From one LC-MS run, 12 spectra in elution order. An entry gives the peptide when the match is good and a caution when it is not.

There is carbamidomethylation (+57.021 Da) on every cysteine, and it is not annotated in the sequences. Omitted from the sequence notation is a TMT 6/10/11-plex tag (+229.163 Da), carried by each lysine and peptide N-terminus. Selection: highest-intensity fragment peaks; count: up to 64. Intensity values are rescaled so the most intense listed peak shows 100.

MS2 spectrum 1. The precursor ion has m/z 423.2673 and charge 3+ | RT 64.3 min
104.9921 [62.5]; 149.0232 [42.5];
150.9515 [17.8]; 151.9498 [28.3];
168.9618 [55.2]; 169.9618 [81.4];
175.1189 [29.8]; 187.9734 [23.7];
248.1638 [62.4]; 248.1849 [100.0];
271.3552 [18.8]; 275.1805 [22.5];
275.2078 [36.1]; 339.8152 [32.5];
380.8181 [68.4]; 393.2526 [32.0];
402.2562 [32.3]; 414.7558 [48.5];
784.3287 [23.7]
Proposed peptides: unidentified

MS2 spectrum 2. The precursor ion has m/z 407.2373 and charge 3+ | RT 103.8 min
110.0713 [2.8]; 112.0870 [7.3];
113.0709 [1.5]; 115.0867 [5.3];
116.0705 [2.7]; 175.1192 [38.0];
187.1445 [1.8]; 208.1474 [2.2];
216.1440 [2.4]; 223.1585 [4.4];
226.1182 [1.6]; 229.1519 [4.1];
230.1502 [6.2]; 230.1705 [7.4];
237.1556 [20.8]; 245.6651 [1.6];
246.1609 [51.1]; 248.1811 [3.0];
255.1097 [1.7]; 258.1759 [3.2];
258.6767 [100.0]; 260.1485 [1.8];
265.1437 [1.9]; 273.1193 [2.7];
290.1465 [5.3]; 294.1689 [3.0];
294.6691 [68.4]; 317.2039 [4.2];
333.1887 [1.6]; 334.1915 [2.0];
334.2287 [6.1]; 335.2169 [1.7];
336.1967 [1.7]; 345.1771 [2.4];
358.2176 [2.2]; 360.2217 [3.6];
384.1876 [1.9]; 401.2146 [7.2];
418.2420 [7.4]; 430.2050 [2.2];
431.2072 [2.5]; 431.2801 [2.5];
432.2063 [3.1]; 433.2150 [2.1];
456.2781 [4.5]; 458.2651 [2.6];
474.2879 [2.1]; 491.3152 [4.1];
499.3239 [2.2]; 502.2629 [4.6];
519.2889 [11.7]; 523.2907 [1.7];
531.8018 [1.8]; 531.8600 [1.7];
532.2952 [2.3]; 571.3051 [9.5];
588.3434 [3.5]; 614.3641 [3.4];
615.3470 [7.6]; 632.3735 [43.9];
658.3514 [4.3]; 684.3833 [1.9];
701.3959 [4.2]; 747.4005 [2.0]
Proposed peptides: none found

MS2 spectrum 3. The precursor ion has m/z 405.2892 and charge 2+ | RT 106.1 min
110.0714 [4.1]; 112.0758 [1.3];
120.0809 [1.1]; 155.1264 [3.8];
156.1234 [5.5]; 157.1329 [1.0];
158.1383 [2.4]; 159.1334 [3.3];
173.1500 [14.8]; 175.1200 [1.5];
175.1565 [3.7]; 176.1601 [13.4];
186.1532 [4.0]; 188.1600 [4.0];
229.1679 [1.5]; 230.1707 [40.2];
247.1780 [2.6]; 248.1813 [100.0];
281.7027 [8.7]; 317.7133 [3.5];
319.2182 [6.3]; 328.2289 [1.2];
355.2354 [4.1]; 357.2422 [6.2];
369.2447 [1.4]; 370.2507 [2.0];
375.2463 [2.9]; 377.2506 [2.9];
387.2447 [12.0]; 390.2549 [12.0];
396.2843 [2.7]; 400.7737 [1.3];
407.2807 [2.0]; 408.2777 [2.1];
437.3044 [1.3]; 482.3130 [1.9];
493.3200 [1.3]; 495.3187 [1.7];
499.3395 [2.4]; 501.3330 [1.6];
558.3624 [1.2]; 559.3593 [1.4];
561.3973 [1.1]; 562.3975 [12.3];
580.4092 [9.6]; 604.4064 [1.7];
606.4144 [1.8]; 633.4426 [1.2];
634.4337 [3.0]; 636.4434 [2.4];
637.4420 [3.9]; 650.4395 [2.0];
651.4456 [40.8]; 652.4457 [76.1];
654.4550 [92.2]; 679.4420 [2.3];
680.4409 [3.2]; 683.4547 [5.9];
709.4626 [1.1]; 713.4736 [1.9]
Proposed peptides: none found

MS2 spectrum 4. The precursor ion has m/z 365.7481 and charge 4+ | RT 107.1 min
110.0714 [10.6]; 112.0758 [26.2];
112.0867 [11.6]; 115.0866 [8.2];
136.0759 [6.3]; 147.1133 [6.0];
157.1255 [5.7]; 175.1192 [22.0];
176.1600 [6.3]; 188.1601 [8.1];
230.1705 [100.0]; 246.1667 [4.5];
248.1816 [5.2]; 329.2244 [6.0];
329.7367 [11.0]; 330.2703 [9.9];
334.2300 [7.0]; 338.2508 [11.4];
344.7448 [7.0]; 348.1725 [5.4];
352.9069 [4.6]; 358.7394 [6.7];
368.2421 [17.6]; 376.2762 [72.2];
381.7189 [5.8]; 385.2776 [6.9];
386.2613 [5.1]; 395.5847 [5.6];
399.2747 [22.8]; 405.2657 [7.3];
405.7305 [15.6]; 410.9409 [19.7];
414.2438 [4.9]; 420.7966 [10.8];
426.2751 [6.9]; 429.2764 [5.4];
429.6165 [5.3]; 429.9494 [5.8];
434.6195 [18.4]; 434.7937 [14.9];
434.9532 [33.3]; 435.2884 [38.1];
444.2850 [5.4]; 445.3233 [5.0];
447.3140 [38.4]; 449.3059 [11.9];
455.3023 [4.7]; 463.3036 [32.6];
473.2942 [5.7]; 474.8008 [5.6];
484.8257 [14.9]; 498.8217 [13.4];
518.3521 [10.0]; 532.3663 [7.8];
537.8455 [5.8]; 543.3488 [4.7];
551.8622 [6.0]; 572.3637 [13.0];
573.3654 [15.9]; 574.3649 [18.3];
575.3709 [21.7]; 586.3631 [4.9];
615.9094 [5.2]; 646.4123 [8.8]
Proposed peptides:
1. AKRAGAAK [95%]
Calculated mass: 1458.9603 Da | Bond coverage: 6 of 7 | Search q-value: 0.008 | From protein: Histone H1.4 (H1-4, P43274) | Order taken from the database: A1-K2
Marked peaks: 112.0867: imm. R-17, 230.1705: intact tag, 329.7367: b2^2, 376.2762: y1, 399.2747: b3-17^2, 434.7937: b4-17^2, 447.3140: y2, 463.3036: b5-17^2, 498.8217: b6-17^2, 518.3521: y3, 575.3709: y4, 646.4123: y5

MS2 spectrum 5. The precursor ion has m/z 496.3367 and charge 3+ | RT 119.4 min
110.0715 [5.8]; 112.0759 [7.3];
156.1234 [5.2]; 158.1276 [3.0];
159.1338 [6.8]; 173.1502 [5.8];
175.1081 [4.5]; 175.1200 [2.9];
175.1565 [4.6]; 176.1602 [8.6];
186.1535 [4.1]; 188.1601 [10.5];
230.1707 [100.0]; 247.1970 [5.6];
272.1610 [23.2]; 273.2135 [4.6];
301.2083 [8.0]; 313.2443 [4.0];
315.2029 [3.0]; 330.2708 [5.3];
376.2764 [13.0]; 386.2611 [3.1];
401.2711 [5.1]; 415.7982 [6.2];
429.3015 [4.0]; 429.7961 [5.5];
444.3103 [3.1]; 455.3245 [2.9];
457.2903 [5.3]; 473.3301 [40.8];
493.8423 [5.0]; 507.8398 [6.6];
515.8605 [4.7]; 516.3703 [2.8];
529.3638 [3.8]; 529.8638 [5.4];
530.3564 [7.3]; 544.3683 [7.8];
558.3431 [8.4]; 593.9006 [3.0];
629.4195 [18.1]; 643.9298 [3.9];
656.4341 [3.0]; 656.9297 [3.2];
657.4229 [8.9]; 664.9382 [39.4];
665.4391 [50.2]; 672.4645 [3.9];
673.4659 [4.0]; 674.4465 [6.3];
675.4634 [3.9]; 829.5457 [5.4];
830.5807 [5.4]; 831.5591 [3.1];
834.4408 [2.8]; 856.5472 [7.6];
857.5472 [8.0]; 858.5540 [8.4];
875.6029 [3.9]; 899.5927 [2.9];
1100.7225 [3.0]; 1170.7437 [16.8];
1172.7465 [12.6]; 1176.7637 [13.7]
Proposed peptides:
1. SLLNKPK [60%]
2. something unlisted [40%]
Marked peaks: 230.1707: intact tag, 376.2764: y1, 415.7982: y3^2, 473.3301: y2, 507.8398: b5^2, 529.3638: y5^2, 629.4195: a4, 657.4229: b4, 830.5807: y3

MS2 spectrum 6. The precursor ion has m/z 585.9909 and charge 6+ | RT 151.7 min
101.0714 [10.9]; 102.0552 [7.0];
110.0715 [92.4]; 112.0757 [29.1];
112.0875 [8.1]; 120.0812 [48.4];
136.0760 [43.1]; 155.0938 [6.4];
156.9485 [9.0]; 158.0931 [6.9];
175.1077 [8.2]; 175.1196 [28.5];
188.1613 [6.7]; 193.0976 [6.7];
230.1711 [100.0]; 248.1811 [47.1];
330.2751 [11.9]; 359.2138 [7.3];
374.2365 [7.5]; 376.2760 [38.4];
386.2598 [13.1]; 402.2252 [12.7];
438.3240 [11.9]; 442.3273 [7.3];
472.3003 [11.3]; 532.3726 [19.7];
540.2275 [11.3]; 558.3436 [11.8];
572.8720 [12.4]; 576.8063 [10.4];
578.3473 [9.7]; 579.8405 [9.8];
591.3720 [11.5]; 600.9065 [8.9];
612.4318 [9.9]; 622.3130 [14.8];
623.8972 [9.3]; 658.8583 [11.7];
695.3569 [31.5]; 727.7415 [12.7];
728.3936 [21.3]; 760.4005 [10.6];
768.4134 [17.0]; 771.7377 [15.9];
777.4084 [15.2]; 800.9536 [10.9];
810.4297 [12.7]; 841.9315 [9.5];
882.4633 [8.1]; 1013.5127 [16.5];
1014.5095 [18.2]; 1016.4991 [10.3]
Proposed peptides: none found

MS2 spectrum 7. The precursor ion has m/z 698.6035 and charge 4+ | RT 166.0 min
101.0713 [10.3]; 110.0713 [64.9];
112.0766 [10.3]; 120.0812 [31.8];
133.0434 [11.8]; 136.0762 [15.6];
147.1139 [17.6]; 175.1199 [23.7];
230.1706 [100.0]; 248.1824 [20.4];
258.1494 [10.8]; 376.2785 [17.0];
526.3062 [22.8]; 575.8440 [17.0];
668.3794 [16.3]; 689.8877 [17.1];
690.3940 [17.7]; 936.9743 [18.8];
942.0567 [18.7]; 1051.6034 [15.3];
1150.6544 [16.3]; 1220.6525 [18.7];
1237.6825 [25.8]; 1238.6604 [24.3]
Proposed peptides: unknown

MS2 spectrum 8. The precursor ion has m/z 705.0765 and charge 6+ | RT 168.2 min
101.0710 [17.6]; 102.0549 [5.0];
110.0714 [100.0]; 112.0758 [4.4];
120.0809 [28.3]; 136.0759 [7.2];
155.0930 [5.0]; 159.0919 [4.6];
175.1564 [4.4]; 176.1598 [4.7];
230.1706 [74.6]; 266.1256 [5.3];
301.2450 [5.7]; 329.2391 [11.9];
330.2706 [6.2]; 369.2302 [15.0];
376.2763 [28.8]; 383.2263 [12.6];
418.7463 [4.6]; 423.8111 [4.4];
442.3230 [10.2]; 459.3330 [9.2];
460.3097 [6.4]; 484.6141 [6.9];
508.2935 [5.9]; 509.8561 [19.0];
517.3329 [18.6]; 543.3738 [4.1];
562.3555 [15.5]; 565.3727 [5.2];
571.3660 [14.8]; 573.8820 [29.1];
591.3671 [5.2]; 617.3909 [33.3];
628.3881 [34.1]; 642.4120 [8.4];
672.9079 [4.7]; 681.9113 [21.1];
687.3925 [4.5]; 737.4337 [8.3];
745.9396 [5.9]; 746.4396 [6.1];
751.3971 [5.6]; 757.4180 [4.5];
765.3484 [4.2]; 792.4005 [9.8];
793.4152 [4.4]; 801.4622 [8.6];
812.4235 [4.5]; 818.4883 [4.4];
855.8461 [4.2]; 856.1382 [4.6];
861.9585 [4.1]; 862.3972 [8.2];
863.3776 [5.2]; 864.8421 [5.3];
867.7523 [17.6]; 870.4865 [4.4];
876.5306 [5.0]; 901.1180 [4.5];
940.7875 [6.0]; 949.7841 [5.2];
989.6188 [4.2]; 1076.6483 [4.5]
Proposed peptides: no reliable match

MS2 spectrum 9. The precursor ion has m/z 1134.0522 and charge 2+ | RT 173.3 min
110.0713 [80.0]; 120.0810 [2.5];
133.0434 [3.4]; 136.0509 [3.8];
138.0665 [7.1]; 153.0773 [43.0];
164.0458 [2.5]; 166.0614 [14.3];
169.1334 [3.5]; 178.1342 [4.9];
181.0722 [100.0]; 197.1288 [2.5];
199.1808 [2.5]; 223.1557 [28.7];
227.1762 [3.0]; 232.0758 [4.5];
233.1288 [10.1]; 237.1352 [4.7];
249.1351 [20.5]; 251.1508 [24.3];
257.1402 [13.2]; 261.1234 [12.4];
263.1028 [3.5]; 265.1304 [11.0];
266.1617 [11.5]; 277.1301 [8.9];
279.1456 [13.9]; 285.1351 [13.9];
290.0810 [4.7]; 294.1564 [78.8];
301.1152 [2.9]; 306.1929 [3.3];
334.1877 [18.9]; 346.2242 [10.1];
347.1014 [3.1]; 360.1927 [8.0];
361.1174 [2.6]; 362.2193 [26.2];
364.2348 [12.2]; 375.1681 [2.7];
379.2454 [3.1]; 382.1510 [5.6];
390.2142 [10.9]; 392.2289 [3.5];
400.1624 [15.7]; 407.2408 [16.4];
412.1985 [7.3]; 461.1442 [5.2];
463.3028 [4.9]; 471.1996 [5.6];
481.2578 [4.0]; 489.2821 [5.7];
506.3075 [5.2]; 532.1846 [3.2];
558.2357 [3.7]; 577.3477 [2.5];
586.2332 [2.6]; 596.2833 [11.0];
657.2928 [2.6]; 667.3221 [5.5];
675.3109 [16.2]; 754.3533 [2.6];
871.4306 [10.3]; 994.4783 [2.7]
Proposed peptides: no reliable match

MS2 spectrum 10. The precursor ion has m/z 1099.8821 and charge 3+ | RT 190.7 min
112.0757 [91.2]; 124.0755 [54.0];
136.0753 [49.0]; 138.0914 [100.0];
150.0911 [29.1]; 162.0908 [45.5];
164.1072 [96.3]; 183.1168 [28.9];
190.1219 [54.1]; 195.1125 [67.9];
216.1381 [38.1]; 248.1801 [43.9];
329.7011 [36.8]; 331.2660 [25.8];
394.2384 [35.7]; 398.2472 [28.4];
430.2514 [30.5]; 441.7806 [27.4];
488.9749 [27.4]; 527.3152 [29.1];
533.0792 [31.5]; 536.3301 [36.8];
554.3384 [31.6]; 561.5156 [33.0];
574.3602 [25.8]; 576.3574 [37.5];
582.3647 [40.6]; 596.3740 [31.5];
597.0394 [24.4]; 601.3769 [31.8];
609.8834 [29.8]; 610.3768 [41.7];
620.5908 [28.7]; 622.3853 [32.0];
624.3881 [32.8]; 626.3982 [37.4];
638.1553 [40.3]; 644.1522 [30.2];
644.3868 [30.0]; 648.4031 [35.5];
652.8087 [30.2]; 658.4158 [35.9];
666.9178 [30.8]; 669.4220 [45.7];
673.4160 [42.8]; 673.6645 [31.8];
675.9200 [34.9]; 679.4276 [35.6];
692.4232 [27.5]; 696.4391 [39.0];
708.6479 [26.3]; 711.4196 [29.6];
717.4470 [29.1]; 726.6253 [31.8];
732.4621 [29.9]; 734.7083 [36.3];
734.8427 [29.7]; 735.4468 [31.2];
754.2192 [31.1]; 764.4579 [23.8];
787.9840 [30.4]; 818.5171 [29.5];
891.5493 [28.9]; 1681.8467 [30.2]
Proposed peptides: none found

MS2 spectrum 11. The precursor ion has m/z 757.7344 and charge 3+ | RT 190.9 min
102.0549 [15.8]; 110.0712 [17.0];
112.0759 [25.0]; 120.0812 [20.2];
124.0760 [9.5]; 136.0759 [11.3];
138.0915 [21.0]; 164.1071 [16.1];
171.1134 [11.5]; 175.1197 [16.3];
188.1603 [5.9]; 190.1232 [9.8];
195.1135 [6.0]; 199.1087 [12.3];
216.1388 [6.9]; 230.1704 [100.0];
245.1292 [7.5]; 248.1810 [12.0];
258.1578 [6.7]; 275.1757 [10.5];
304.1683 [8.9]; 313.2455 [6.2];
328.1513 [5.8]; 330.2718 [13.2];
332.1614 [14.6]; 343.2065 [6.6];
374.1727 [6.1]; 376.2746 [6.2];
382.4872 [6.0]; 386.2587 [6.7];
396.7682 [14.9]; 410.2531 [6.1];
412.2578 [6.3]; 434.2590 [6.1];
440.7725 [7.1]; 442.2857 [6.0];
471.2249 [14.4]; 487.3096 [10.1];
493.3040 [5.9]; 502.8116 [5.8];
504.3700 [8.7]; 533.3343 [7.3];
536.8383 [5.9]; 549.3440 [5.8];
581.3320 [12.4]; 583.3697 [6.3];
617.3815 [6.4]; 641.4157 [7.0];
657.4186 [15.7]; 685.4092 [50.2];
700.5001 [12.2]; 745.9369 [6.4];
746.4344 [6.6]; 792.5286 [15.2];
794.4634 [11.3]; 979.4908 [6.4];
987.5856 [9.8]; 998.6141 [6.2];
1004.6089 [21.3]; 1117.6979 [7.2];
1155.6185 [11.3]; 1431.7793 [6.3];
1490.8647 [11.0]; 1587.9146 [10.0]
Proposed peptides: not identified

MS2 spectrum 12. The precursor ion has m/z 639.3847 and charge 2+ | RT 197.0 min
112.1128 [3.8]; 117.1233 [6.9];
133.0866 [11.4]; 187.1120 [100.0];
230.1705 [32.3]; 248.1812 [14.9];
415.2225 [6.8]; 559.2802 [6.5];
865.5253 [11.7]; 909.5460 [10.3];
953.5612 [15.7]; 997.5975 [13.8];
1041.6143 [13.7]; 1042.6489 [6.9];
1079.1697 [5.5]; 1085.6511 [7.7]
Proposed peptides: unidentified

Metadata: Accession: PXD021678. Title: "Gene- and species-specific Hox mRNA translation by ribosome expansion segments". The specimen is from Mus musculus. Recorded for this sample: strain: C3H/10T1/2; material: cell lysate; extract: 4xS1m aptamer RNA pulldown, RNase A eluate. Digestion was done with trypsin. The instrument was LTQ Orbitrap Elite, and the fragmentation method was HCD.